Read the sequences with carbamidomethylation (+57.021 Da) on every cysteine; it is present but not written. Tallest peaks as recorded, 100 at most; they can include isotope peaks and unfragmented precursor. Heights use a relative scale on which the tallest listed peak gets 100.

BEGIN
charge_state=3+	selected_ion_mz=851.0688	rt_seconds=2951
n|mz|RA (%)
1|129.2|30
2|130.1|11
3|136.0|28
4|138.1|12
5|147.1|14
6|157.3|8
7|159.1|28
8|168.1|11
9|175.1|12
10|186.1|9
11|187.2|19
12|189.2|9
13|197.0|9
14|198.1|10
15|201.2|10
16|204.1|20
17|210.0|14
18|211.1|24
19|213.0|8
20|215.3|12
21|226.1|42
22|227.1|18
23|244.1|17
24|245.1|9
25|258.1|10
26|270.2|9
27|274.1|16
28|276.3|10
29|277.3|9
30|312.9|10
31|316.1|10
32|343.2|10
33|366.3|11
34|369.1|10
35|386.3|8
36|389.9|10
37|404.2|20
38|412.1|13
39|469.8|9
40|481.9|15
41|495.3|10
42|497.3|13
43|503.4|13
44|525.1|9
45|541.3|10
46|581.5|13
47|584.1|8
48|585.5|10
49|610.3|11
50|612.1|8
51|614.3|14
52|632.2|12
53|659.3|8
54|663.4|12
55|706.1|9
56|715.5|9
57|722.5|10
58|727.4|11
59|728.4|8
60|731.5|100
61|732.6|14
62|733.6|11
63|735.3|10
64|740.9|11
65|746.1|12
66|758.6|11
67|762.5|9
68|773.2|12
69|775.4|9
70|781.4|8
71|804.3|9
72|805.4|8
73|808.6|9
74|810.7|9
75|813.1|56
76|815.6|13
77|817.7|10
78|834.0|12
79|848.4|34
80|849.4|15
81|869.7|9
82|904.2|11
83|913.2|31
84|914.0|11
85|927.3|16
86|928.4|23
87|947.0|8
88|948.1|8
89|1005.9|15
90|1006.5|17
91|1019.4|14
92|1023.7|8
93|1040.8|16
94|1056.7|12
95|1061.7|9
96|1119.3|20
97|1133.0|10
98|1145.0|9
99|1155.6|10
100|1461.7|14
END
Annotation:
- 175.1: y1
- 276.3: y2
- 404.2: y3
- 503.4: y4
- 632.2: y5
- 848.4: y7
- 1461.7: y13
- 731.5: y13^2
- 813.1: y14^2
- 869.7: y15^2
- 913.2: y16^2
- 1005.9: y17^2
- 187.2: b2
- 316.1: b3
- 541.3: b5
- 727.4: b6
- 927.3: b8
- 258.1: y2-18
- 136.0: Imm-Y
- 159.1: Imm-W
- 849.4: y7+i
Assignment: ADEPQWSLYPSDSQVSEEVKTR
Confidence: 0.99
Modifications: none | Elemental formula: C110H167N29O41 | Mass error: -1.1 ppm | Intensity explained: 33% | Cleavages seen: 13 of 21 | Observed mass: 2550.185 Da

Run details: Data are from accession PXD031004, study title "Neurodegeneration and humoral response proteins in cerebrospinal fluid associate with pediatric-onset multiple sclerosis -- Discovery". The sample comes from Homo sapiens. Sample conditions: material: cerebrospinal fluid; time: first demyelinating attack. The digestion used trypsin. Run on Orbitrap Fusion. Fragments were measured at unit resolution, so match them within 0.5 m/z.